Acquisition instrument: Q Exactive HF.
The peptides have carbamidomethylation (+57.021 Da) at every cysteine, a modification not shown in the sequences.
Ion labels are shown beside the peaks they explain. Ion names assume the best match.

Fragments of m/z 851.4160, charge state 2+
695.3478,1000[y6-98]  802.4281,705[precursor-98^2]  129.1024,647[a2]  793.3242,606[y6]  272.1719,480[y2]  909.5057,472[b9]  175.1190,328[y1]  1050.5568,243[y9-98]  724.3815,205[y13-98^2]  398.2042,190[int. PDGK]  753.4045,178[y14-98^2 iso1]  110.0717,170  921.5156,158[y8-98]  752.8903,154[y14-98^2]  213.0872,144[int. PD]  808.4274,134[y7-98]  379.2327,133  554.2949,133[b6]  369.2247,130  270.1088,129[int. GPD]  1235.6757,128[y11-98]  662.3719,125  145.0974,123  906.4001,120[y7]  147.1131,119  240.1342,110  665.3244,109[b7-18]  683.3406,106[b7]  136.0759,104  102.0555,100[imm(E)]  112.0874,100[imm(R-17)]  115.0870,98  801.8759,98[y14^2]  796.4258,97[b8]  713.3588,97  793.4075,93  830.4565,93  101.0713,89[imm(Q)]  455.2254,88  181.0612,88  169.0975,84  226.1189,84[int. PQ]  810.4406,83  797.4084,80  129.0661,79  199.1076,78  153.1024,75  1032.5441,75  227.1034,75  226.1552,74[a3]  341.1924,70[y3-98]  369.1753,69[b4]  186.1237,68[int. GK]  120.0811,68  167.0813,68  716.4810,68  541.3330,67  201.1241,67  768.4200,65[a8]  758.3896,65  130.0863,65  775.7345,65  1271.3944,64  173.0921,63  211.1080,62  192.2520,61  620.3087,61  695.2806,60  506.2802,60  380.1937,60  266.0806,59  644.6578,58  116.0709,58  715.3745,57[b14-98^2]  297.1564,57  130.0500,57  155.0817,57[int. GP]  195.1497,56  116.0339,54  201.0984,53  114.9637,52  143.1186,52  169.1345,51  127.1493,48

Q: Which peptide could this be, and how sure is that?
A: VGPDGKELIPQES[+79.9663]PR
Posterior probability: 0.99